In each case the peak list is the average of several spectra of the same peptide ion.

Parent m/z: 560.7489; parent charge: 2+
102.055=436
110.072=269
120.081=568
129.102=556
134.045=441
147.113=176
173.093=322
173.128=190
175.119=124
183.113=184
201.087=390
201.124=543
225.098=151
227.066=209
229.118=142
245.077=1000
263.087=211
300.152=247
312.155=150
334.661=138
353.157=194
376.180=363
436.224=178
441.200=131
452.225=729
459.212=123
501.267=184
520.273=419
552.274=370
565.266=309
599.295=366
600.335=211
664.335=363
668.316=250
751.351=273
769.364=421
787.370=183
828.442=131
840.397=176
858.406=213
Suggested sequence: HSQVFSTAED
Confidence in the match: 0.99
Competing matches: none found
Calculated monoisotopic mass: 1119.4833 Da
Explained intensity: 56%
Protein match: Chaperone protein DnaK (dnaK, P0A6Y8)
Residues: 422-431
Order not fixed by the main ion series: H1-S2, S6-T7
What each peak is: 102.055 -> imm. E, 110.072 -> imm. H, 120.081 -> imm. F, 134.045 -> y1, 173.093 -> int. TA, 201.087 -> int. AE, 225.098 -> b2, 245.077 -> y2-H2O, 263.087 -> y2, 300.152 -> b5^2+, 334.661 -> b6-H2O^2+, 353.157 -> b3, 452.225 -> b4, 599.295 -> b5, 668.316 -> b6-H2O, 769.364 -> b7-H2O, 787.370 -> b7, 840.397 -> b8-H2O, 858.406 -> b8

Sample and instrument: The biological material was derived from Escherichia coli. Peptide fragmentation: HCD.